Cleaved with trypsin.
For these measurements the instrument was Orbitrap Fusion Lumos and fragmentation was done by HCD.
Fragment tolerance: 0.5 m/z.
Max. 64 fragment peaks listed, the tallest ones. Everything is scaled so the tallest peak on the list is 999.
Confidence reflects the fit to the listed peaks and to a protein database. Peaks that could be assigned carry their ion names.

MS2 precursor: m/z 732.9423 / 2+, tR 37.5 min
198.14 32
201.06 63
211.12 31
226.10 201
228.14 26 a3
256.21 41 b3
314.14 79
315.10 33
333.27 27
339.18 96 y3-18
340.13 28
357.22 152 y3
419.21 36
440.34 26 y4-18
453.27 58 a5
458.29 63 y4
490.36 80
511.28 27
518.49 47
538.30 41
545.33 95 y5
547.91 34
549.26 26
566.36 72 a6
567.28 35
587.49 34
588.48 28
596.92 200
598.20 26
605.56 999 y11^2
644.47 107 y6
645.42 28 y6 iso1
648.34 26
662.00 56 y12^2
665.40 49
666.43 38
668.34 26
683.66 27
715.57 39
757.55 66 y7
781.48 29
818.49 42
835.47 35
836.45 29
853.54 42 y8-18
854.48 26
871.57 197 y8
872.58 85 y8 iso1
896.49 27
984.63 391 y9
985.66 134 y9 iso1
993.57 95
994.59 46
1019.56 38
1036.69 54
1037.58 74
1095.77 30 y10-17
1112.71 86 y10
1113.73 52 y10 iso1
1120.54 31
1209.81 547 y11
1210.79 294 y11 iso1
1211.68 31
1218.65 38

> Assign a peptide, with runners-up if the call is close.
{"AAIPQLNIVSTPLK": "almost certain, 99%"}

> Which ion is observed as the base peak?
The m/z 605.56 peak is y11^2, meaning the last 11 residues (PQLNIVSTPLK), charge 2+.

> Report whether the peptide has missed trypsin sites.
Missed cleavages: none.